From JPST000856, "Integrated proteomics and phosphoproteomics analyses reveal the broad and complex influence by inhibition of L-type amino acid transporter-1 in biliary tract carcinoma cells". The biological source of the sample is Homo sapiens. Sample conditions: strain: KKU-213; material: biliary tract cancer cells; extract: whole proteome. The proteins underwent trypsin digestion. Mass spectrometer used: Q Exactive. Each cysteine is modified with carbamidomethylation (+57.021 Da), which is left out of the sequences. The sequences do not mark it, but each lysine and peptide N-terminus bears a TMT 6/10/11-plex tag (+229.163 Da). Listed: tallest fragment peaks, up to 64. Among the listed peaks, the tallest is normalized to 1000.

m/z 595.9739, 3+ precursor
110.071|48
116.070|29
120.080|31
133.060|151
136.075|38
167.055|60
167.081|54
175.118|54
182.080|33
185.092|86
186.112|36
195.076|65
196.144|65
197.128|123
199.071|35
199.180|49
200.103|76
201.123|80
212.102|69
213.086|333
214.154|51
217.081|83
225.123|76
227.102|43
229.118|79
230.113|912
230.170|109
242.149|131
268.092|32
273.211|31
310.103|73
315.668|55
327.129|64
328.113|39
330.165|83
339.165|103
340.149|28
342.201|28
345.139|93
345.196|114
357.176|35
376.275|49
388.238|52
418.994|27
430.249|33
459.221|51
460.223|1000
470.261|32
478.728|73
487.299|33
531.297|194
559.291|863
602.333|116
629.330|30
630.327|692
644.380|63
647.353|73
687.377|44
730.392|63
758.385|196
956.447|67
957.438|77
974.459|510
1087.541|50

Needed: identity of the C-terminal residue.
N, that is, asparagine.

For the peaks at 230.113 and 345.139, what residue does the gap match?
The residue matching the gap of 115.026 is aspartate (D), residue mass 115.027.

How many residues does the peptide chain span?
Its length is 14 residues.

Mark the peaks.
mz,ion
133.060,y1
230.113,y2
345.139,y3
345.196,b1
460.223,b2
559.291,b3
630.327,b4
758.385,b5
974.459,b7
1087.541,b8
212.102,y2-H2O
213.086,y2-NH3
327.129,y3-H2O
328.113,y3-NH3
956.447,b7-H2O
957.438,b7-NH3
531.297,a3
602.333,a4
730.392,a5
199.071,internal-TD-H2O
200.103,internal-AQ
201.123,internal-DL-CO
214.154,internal-LQ-CO
217.081,internal-TD
229.118,internal-DL
242.149,internal-LQ
330.165,internal-TDL
342.201,internal-DLL
357.176,internal-QID
470.261,internal-DLLQ
230.170,intact tag

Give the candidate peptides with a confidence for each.
DDVAQTDLLQIDPN
Confidence: 99%

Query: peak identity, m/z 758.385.
m/z 758.385 is labelled b5, which refers to the first 5 residues (DDVAQ), charge 1+.

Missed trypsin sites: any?
Missed cleavages: none.

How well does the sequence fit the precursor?
theoretical_mz=595.9738; error=+0.2 ppm.

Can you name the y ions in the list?
y1, y2 and y3.